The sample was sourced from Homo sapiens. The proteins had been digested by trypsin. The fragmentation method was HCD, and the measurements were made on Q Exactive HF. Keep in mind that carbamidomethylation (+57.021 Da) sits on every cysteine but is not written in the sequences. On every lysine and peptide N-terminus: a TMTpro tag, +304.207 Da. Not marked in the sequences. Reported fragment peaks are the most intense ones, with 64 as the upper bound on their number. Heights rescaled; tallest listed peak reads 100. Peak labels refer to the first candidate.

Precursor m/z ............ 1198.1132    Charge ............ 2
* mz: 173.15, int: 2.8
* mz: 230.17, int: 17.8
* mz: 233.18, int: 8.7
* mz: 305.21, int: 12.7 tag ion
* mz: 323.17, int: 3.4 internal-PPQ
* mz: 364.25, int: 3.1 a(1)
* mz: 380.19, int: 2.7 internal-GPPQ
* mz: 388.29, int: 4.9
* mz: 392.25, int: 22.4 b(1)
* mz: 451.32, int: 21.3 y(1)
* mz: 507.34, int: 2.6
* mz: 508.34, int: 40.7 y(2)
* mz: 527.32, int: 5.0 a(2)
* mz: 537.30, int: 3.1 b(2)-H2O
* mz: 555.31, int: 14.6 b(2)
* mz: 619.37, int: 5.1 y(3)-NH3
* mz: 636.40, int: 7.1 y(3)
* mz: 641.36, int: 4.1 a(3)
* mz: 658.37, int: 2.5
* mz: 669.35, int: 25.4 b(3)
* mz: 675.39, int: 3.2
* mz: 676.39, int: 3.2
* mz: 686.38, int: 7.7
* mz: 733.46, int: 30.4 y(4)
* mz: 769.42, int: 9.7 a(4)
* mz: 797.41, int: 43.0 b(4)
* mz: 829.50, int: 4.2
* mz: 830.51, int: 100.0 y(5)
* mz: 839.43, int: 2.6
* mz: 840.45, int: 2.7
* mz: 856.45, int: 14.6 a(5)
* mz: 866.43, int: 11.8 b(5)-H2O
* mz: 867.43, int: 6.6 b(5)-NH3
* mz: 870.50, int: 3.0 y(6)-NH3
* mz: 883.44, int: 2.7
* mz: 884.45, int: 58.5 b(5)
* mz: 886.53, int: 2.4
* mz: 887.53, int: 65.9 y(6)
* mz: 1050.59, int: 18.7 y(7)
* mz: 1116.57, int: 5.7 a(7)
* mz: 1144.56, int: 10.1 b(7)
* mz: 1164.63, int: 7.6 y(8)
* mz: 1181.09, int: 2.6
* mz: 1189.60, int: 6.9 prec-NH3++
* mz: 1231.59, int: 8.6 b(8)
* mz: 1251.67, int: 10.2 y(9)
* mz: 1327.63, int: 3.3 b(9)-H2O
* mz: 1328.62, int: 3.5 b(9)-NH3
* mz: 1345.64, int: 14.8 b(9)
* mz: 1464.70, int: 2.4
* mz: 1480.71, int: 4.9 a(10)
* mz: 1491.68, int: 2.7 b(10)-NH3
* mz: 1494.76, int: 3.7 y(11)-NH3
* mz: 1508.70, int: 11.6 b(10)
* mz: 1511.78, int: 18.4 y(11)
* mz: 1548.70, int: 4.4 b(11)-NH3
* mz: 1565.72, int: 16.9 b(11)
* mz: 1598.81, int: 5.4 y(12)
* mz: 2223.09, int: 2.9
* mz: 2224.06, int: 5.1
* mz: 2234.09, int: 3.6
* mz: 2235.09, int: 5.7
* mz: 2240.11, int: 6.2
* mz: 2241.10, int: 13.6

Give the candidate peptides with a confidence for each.
SYNQSPYSNYGPPQGK (99%)

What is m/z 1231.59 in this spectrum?
That's b(8) at m/z 1231.59, in other words the first 8 residues (SYNQSPYS), charge 1+.

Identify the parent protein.
Interleukin enhancer-binding factor 3 (ILF3, Q12906), residues 758 to 773.

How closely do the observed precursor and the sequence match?
m/z (calc) = 1198.1123; error = +0.7 ppm.